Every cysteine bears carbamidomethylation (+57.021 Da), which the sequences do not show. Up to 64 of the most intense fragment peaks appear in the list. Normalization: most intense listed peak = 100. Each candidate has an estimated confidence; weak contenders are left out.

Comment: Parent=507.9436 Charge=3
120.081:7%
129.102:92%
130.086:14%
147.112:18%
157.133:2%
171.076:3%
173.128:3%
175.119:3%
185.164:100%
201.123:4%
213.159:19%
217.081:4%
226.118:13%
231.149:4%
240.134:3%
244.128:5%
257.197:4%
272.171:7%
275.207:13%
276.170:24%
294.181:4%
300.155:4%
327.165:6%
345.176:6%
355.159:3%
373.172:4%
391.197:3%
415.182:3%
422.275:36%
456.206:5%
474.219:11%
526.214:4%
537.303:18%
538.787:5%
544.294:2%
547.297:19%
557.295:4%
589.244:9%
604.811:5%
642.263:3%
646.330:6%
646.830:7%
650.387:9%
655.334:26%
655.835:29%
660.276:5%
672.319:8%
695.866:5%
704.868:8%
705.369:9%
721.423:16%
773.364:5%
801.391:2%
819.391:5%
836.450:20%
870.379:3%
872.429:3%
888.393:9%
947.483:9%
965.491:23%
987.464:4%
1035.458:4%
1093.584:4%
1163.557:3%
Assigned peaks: 147.112 (y1); 275.207 (y2); 422.275 (y3); 537.303 (y4); 650.387 (y5); 721.423 (y6); 836.450 (y7); 965.491 (y8); 1093.584 (y9); 547.297 (y9++); 604.811 (y10++); 655.334 (y11++); 704.868 (y12++); 213.159 (b2); 801.391 (b7); 872.429 (b8); 129.102 (y1-H2O); 130.086 (y1-NH3); 257.197 (y2-H2O); 947.483 (y8-H2O); 538.787 (y9-NH3++); 646.330 (y11-H2O++); 695.866 (y12-H2O++); 185.164 (a2); 173.128 (VT-CO internal); 201.123 (VT internal); 217.081 (TD internal); 244.128 (DK internal); 276.170 (FK internal); 300.155 (DAL internal); 327.165 (TDK-H2O internal); 345.176 (TDK internal); 373.172 (DKQ(deam) internal); 391.197 (DFK internal); 415.182 (DALD internal); 474.219 (TDKQ(deam) internal); 120.081 (imm. F); 646.830 (y11-H2O++ isotope); 655.835 (y11++ isotope); 705.369 (y12++ isotope)
Interpretation: IVTDKQ(deam)DALDFKK (99%)
Calculated monoisotopic mass: 1520.8086 Da; Precursor mass error: +0.2 ppm; Share of listed intensity explained: 84%; Order not fixed by the main ion series: none

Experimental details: Organism of origin: Homo sapiens. The fragmentation method was HCD.